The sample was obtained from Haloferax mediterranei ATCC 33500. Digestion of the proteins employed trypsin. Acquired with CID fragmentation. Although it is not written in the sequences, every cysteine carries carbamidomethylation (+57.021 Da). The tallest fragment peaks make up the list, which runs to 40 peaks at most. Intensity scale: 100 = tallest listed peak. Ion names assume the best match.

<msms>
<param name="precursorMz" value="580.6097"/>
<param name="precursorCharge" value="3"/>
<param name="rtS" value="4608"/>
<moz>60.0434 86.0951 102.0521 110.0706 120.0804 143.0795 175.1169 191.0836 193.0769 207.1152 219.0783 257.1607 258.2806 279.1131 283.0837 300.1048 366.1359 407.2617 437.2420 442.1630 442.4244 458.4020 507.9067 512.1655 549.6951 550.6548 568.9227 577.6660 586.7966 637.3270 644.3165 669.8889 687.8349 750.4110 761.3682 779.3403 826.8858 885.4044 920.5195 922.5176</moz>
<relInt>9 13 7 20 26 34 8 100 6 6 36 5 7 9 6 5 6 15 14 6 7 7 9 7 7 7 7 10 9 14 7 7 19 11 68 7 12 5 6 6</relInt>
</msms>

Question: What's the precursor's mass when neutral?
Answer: M = (m/z − 1.00728) × 3 = 1738.807 Da.

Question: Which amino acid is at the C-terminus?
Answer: Arginine, symbol R.

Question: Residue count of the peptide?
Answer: Its length is 15 residues.

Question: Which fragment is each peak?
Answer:
m/z 60.0434: a_1
m/z 86.0951: imm L/I
m/z 110.0706: imm H
m/z 120.0804: imm F
m/z 175.1169: y_1
m/z 191.0836: a_2
m/z 219.0783: b_2
m/z 257.1607: y_2-NH3
m/z 279.1131: int MF
m/z 437.2420: y_3
m/z 586.7966: y_10^2
m/z 637.3270: y_5
m/z 644.3165: y_11^2
m/z 687.8349: y_12^2
m/z 750.4110: y_6
m/z 761.3682: y_13^2
m/z 826.8858: y_14^2
m/z 920.5195: y_8

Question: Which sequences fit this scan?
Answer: SMFSDDHGILEAYVR [near certain, 99%]